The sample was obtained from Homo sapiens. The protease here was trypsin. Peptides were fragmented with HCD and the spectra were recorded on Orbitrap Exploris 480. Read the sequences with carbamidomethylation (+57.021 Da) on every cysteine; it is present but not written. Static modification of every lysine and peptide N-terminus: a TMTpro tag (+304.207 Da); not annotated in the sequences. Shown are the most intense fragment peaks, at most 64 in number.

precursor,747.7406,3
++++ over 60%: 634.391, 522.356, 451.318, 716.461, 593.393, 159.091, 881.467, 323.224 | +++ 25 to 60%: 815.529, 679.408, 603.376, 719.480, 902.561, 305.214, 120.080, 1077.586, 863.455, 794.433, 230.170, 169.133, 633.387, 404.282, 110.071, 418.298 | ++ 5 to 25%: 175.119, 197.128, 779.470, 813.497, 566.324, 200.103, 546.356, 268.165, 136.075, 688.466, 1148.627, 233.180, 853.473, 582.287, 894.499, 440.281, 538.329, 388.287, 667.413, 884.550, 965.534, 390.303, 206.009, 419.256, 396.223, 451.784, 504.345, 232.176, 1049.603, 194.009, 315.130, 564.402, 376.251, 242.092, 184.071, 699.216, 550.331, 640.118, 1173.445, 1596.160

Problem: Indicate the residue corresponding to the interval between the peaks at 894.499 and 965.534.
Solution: The match is alanine (A): gap 71.035, residue mass 71.037.

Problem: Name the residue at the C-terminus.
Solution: It is lysine (K).

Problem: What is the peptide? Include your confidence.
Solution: NFIN[Deamidated]SPVAQADWAAK, probability 99%

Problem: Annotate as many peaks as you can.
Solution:
* 120.080 = F immonium
* 159.091 = W immonium
* 268.165 = internal PVA
* 305.214 = cleaved tag
* 315.130 = internal QAD
* 396.223 = internal PVAQ
* 419.256 = b1
* 451.318 = y1
* 504.345 = y2-H2O
* 522.356 = y2
* 538.329 = a2
* 566.324 = b2
* 582.287 = internal PVAQAD
* 593.393 = y3
* 679.408 = b3
* 779.470 = y4
* 794.433 = b4
* 853.473 = a5
* 863.455 = b5-H2O
* 881.467 = b5
* 894.499 = y5
* 965.534 = y6
* 1077.586 = b7
* 1148.627 = b8

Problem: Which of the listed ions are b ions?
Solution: b1, b2, b3, b4, b5, b7 and b8.